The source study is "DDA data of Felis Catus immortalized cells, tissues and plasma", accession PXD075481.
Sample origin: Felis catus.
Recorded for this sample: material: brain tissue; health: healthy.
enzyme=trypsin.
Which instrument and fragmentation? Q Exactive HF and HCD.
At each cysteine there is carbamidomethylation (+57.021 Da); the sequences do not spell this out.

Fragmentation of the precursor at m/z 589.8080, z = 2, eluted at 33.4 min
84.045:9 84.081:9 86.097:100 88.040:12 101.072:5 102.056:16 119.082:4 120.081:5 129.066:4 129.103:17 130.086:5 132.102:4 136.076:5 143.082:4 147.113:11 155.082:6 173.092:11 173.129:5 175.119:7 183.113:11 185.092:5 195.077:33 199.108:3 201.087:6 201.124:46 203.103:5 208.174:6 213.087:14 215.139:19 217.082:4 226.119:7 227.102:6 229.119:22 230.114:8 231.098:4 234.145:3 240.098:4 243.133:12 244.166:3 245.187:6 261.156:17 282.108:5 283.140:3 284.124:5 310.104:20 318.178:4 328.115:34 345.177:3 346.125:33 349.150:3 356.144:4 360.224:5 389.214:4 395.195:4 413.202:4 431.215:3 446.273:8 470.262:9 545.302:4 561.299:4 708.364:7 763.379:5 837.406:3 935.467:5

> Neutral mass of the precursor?
The calculation (m/z − 1.00728) × 2 returns 1177.601 Da.

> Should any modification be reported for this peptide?
Modifications to report: none.

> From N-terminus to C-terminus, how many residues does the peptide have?
11 residues.

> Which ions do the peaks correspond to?
imm. E-H2O: 84.045
imm. K-NH3: 84.081
imm. L/I: 86.097
a(1): 102.056
y(1)-H2O: 129.103
y(1)-NH3: 130.086
imm. Y: 136.076
y(1): 147.113
a(2): 201.124
b(2): 229.119
y(3): 261.156
internal YNA: 349.150
y(4): 360.224
y(6): 545.302
y(7): 708.364
y(8): 837.406

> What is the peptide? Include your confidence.
EVLEYNAVGGK (0.99)

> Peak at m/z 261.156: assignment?
The ion at m/z 261.156 is y(3), corresponding to the last 3 residues (GGK), charge 1+.

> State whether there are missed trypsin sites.
Zero.